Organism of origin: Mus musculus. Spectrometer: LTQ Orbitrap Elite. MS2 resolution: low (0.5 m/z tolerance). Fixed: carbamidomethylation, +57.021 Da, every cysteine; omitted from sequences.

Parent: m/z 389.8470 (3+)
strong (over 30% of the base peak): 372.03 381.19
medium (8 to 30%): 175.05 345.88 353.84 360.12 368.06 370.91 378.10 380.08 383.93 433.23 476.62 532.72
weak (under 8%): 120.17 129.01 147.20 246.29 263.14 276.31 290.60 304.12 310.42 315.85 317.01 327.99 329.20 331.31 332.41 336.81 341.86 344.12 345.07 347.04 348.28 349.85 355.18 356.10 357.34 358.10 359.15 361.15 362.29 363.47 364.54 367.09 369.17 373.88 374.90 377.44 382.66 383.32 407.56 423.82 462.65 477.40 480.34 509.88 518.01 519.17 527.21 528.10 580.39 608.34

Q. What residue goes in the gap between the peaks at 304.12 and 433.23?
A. They sit 129.11 apart, and that matches glutamate (E) (residue mass 129.04).

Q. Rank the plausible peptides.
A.
#1 NTKDEFEER	fairly confident
#2 QGWLGVNS(+79.97)AR	doubtful

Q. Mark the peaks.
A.
y(1): 175.05
y(2): 304.12
y(3): 433.23
y(7)(2+): 476.62
b(3): 344.12
b(6)(2+): 368.06
p-H2O(3+): 383.93

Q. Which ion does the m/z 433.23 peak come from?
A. m/z 433.23 is y(3): the last 3 residues (EER), charge 1+.

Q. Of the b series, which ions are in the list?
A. b3 and b6.